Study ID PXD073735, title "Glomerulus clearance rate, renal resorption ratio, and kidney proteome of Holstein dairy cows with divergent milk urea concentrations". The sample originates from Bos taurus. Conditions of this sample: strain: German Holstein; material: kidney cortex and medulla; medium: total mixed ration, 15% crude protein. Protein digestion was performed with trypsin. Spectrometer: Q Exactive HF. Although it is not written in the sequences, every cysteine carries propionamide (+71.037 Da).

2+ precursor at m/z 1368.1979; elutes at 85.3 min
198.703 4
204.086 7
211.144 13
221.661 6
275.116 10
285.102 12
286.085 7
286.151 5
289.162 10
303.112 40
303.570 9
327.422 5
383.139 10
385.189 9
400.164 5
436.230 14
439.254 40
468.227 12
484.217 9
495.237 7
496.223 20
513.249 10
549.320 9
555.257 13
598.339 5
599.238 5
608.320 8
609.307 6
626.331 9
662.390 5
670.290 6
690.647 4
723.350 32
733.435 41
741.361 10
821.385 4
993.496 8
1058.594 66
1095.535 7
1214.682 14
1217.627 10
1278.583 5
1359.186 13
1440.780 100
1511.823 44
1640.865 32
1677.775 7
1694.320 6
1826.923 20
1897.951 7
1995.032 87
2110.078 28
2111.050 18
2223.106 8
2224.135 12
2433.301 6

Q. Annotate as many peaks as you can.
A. 289.162: y3 +GGR; 436.230: y4 +F; 549.320: y5 +I; 662.390: y6 +I; 733.435: y7 +A; 1058.594: y10 +PID; 1214.682: y12 +GV; 1440.780: y14 +PE; 1511.823: y15 +A; 1640.865: y16 +E; 1826.923: y17 +W; 1897.951: y18 +A; 1995.032: y19 +P; 2110.078: y20 +D; 2433.301: y23 +PII; 303.112: b2 +QC; 400.164: b3 +P; 513.249: b4 +I; 626.331: b5 +I; 741.361: b6 +D; 1095.535: b9 +PAW; 1677.775: b15; 285.102: b2-H2O; 286.085: b2-NH3; 383.139: b3-NH3; 495.237: b4-H2O; 496.223: b4-NH3; 608.320: b5-H2O; 609.307: b5-NH3; 723.350: b6-H2O; 821.385: b7-NH3; 1278.583: b11-NH3; 275.116: a2; 598.339: a5; 1359.186: precursor-H2O++; 211.144: int PI; 385.189: int CPI; 439.254: int PIID; 484.217: int PAWE; 555.257: int PAWEA

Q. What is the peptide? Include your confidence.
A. QCPIIDPAWEAPEGVPIDAIIFGGR
Reliability: 0.99